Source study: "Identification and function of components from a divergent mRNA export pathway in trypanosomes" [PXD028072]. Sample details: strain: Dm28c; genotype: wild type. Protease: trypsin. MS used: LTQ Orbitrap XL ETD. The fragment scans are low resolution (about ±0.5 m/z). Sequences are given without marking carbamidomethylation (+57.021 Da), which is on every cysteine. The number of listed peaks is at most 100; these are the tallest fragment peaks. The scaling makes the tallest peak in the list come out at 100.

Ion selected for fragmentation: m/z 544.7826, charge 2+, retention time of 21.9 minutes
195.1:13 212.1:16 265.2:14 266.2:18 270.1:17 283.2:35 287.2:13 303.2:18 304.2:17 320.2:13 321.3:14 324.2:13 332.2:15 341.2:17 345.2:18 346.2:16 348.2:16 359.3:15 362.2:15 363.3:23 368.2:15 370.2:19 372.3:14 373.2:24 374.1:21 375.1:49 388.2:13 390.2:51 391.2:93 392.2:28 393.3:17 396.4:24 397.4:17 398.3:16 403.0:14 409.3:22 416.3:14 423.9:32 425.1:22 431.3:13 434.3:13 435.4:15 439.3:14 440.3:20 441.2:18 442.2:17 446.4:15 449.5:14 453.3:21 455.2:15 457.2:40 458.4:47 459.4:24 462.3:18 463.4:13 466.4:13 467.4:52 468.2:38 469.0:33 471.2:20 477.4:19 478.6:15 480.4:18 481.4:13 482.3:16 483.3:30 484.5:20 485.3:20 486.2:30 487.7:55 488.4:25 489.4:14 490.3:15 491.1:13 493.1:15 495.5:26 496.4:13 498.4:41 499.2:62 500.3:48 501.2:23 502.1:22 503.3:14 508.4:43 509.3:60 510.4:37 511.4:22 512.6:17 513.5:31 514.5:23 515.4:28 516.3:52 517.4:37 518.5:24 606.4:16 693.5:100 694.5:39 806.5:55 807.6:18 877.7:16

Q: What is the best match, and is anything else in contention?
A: NPALSESTAAK (prob. 99%)

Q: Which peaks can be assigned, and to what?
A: b2-NH3+ 195.1, b2+ 212.1, b3-H2O+ 265.2, b3-NH3+ 266.2, b3+ 283.2, y4-H2O+ 372.3, y4+ 390.2, b4+ 396.4, y5+ 477.4, b5+ 483.3, y6+ 606.4, y7+ 693.5, y7+ isotope 694.5, y8+ 806.5, y8+ isotope 807.6

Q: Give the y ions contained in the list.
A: y4, y5, y6, y7 and y8.

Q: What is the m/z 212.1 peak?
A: m/z: 212.1 | Ion: b2+ | Description: the first 2 residues (NP), charge 1+

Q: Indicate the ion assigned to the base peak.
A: Ion: y7+. m/z: 693.5. Corresponds to the last 7 residues (SESTAAK), charge 1+.